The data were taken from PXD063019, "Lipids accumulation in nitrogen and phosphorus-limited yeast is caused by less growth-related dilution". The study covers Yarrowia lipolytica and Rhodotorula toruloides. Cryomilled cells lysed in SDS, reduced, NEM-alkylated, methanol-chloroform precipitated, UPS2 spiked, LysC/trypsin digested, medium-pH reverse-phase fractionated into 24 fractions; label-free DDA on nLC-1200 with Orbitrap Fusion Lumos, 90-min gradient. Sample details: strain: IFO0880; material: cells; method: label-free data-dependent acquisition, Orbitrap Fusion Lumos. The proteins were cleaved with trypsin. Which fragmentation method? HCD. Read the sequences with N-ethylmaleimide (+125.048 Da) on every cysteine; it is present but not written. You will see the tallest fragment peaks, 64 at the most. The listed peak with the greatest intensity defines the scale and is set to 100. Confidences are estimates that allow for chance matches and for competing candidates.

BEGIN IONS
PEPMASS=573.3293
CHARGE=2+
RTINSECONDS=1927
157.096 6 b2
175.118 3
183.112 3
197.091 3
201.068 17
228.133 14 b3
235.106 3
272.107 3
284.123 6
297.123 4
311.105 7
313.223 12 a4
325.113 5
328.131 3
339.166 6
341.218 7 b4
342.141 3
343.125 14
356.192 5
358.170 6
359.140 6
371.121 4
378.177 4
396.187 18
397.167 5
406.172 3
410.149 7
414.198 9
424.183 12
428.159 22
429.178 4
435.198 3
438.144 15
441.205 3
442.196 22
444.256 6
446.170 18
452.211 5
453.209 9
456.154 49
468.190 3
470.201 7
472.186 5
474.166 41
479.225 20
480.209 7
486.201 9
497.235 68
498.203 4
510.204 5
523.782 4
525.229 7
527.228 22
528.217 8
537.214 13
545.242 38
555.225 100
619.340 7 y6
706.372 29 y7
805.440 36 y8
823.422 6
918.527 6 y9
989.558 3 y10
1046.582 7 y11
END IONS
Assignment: VGAIVSGQTSVK (confidence 0.90)
PTMs: none; Theoretical neutral mass: 1144.6452 Da; Precursor error: -1.0 ppm; Neutral mass: 1144.644 Da; Order not fixed by the main ion series: G7-K12